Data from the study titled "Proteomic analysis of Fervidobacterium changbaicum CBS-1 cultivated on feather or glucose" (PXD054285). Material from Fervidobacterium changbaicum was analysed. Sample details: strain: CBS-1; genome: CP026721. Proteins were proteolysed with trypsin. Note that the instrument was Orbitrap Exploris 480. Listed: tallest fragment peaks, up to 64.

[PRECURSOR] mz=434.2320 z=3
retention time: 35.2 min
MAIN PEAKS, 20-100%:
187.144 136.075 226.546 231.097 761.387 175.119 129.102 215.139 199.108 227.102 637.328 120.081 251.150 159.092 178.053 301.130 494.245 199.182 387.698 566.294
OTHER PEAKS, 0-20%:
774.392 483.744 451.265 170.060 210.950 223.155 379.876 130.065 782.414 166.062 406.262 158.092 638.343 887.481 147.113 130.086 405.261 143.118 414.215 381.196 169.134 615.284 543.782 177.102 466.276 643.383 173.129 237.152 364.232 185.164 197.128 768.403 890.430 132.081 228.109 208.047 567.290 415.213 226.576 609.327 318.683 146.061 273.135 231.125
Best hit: TLVPEPEKMEK - almost certain
Chemical formula: C57H97N13O19S
Calculated monoisotopic mass: 1299.6744 Da
Mass error: -0.2 ppm
Explained intensity: 26%
Cleavages seen: 5 of 10
Protein match: MFS transporter (CBS1_00695, A0ABX5QPQ0)
Location: 197-207
Precursor neutral mass: 1299.674 Da
Stretches of unproven order: T1-L2, P6-E10
What each peak is:
- 129.102: y1-18
- 130.086: y1-17
- 147.113: y1
- 187.144: a2
- 197.128: b2-18
- 215.139: b2
- 381.196: y6(2+)
- 494.245: y8(2+)
- 543.782: y9(2+)
- 615.284: int(PEKME)
- 761.387: y6
- 890.430: y7